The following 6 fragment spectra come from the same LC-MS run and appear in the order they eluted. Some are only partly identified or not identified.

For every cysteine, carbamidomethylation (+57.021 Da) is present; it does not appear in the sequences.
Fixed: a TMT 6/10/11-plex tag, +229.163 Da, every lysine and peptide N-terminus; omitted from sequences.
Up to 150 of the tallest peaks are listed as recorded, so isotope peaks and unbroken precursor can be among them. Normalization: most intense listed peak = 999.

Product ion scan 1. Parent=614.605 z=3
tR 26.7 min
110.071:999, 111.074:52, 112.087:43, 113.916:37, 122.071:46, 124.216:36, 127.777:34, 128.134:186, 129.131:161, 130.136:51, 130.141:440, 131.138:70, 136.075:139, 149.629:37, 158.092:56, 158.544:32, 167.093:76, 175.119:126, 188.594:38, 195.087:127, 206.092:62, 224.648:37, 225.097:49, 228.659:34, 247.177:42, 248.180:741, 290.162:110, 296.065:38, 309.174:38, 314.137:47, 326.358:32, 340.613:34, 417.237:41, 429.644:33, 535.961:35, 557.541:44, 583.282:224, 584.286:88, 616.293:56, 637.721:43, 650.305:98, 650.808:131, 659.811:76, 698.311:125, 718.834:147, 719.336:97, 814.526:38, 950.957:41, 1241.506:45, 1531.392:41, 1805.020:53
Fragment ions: no ion series assigned
Ranking: unassigned

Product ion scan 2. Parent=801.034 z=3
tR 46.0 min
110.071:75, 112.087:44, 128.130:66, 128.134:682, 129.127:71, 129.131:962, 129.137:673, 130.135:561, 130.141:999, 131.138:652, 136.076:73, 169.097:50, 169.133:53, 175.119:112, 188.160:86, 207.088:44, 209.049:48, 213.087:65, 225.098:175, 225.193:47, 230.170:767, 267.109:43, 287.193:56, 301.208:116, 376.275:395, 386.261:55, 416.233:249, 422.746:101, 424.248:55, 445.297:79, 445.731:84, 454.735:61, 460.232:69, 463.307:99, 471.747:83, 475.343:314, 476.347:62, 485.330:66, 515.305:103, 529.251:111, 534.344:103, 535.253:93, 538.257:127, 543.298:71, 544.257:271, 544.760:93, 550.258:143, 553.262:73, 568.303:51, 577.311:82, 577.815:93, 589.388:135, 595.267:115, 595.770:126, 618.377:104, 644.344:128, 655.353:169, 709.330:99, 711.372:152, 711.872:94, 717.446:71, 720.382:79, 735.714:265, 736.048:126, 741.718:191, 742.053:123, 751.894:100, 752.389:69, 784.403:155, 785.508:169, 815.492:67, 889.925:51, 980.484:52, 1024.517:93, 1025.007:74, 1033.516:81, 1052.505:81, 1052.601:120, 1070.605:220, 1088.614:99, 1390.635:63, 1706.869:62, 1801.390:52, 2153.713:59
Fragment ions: no ion series assigned
Ranking: no reliable match

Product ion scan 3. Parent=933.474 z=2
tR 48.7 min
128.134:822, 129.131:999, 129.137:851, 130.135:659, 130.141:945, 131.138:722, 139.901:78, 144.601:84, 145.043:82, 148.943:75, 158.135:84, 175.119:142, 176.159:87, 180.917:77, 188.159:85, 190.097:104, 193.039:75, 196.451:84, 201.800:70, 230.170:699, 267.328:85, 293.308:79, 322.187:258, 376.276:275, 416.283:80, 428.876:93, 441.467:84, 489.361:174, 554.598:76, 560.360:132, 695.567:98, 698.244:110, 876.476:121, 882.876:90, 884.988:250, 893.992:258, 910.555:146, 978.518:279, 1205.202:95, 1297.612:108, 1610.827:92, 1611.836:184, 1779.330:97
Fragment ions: no ion series assigned
Ranking: no peptide assigned

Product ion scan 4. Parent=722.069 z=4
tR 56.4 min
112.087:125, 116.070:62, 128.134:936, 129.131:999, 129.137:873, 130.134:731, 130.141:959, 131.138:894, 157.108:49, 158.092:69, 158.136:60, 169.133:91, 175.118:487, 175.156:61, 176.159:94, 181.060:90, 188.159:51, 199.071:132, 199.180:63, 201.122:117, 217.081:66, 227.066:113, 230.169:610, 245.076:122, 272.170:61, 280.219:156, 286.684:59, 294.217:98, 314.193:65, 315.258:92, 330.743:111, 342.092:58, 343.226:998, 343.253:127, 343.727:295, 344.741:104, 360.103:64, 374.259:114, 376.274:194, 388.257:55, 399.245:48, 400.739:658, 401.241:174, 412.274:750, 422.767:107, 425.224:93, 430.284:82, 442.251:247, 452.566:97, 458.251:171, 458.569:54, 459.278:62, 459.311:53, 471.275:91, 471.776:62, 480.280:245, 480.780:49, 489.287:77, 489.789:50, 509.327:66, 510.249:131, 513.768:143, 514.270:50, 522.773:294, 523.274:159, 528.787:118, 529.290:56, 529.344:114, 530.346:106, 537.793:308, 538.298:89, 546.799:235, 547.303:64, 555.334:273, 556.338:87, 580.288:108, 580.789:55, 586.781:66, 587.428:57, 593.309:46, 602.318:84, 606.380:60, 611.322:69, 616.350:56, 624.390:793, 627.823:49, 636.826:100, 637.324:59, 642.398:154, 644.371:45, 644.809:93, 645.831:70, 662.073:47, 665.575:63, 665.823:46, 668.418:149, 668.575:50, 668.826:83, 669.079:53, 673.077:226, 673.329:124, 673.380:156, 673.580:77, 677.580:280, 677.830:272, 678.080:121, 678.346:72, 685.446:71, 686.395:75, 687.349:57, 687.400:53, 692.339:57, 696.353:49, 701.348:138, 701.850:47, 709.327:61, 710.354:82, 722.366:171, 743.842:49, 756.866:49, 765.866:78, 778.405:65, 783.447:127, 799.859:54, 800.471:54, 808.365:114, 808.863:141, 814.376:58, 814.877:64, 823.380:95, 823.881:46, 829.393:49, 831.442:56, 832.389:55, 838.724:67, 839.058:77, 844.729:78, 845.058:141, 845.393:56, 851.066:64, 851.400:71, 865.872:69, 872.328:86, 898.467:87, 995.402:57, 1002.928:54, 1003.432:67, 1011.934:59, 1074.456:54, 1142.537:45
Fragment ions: no ion series assigned
Ranking: no confident match

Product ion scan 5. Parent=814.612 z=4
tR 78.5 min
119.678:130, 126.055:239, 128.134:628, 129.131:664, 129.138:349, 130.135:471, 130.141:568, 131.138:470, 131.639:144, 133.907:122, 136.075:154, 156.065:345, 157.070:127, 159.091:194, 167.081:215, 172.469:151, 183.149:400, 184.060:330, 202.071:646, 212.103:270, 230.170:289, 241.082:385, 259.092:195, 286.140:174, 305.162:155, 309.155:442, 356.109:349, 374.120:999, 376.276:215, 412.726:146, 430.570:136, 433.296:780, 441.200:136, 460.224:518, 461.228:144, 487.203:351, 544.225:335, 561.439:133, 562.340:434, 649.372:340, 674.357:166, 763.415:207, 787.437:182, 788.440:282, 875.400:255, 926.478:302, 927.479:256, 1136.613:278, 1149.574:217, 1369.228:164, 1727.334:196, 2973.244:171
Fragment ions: no ion series assigned
Ranking: none found

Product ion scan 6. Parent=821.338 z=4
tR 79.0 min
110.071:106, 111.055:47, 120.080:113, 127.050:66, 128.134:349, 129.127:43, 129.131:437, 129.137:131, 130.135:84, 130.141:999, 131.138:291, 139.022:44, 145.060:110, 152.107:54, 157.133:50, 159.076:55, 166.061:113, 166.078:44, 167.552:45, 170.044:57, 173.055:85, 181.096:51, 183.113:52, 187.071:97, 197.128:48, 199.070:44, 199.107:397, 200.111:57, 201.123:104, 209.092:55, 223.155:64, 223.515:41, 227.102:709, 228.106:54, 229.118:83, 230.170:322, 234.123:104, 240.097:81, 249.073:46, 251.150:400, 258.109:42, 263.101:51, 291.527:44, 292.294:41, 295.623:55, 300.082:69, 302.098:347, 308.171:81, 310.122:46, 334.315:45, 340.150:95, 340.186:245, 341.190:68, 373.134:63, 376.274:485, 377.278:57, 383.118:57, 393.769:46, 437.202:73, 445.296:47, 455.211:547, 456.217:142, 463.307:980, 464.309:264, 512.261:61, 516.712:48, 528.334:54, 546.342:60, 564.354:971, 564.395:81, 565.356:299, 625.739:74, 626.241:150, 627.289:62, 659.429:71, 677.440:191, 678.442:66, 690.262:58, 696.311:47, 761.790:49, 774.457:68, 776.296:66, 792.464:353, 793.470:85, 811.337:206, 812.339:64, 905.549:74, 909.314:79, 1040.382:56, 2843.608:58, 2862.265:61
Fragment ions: no ion series assigned
Ranking: no confident match

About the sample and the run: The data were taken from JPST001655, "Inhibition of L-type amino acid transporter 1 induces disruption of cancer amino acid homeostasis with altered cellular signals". Derived from Homo sapiens. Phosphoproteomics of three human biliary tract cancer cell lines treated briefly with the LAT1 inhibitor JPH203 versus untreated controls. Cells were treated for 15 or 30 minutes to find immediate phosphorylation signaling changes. Recorded for this sample: material: biliary tract cancer cells; strain: KKU-100; time: 30 min; extract: Fe(III)-IMAC phosphopeptide enrichment. Proteins were cut into peptides with trypsin. The mass spectrometer used for acquisition was Q Exactive.